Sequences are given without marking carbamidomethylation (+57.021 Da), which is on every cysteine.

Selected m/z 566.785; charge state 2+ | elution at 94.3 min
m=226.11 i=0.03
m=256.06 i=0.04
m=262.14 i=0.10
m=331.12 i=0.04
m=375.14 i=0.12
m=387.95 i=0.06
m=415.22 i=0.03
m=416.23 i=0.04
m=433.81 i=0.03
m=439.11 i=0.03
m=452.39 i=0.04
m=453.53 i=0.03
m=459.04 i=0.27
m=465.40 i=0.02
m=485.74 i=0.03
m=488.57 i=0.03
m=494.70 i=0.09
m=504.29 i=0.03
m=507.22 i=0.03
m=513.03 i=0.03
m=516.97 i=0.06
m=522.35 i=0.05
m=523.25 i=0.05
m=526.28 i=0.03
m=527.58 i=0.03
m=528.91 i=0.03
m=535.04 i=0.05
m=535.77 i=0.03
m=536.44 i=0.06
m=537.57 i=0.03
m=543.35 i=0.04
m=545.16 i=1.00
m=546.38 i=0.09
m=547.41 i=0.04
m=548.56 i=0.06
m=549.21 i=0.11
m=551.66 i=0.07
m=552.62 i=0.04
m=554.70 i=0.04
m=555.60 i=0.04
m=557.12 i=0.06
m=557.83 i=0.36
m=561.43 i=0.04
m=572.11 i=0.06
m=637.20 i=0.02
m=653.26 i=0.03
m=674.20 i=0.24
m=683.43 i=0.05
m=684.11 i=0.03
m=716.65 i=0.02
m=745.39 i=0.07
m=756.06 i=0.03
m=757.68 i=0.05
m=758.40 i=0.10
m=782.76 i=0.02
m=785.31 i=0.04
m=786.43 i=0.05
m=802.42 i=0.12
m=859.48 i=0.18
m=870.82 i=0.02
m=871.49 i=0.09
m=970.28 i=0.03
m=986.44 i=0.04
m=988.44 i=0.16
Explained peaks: 262.14 -> y2 +DK, 375.14 -> y3 +L, 561.43 -> y4 +W, 674.20 -> y5 +I, 745.39 -> y6 +A, 802.42 -> y7 +G, 859.48 -> y8 +G, 988.44 -> y9 +E, 494.70 -> y9^2+, 331.12 -> b3 +(carb)-TEG, 387.95 -> b4 +G, 459.04 -> b5 +A, 572.11 -> b6 +I, 758.40 -> b7 +W, 871.49 -> b8 +L, 986.44 -> b9 +D, 256.06 -> b2-18, 557.83 -> precursor-18^2+
Candidates, best first:
#1 (carb)-TEGGAIWLDK [very likely, 90%]
PTMs: carbamylation on the N-terminus; Molecular formula: C50H77N13O17; Share of listed intensity explained: 44%; Bonds covered: 9 of 9; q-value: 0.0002; Precursor neutral mass: 1131.555 Da; Stretches of unproven order: none

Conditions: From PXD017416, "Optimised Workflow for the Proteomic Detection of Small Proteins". Species sampled: Bacillus subtilis subsp. subtilis str. 168. Conditions of this sample: strain: 168 trp+; material: cells; extract: Lys-C digest; method: LTQ Orbitrap Elite, CID. For these spectra the fragmentation method was CID. Fragment masses are of low resolution, good to about 0.5 m/z.